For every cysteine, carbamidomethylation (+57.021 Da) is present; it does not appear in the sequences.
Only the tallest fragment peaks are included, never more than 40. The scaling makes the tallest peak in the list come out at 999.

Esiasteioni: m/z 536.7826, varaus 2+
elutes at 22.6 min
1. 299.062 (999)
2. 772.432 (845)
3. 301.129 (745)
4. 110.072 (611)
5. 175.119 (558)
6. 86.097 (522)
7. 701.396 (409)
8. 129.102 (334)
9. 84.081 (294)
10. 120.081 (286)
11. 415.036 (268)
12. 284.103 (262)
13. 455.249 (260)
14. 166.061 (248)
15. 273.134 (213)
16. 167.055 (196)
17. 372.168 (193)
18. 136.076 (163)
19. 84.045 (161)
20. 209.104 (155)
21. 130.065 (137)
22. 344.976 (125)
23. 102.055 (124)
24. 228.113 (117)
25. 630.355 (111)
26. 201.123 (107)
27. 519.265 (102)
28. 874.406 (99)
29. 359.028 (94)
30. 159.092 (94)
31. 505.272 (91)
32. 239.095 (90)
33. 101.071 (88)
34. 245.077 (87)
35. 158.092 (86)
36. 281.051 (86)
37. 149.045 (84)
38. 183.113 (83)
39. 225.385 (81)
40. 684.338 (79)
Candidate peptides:
  YHAAAAALER [firm]
Modified residues: none | Chemical formula: C47H73N15O14 | Precursor mass error: +4.2 ppm | Explained intensity: 53% | Stretches of unproven order: A5-E9
Assigned peaks:
1. 299.062 (999) none
2. 772.432 (845) y8
3. 301.129 (745) b2
4. 110.072 (611) H immonium
5. 175.119 (558) y1
6. 86.097 (522) L/I immonium
7. 701.396 (409) y7
8. 129.102 (334) none
9. 84.081 (294) none
10. 120.081 (286) none
11. 415.036 (268) none
12. 284.103 (262) none
13. 455.249 (260) y9 2+
14. 166.061 (248) none
15. 273.134 (213) a2
16. 167.055 (196) none
17. 372.168 (193) b3
18. 136.076 (163) Y immonium
19. 84.045 (161) E-H2O immonium
20. 209.104 (155) int(HA)
21. 130.065 (137) none
22. 344.976 (125) none
23. 102.055 (124) E immonium
24. 228.113 (117) none
25. 630.355 (111) y6
26. 201.123 (107) none
27. 519.265 (102) none
28. 874.406 (99) none
29. 359.028 (94) none
30. 159.092 (94) none
31. 505.272 (91) none
32. 239.095 (90) none
33. 101.071 (88) none
34. 245.077 (87) none
35. 158.092 (86) y1-NH3
36. 281.051 (86) none
37. 149.045 (84) none
38. 183.113 (83) none
39. 225.385 (81) none
40. 684.338 (79) none

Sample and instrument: Taxon: Streptomyces peucetius subsp. caesius. Digestion enzyme: trypsin. Spectra were recorded on Q Exactive HF using HCD fragmentation.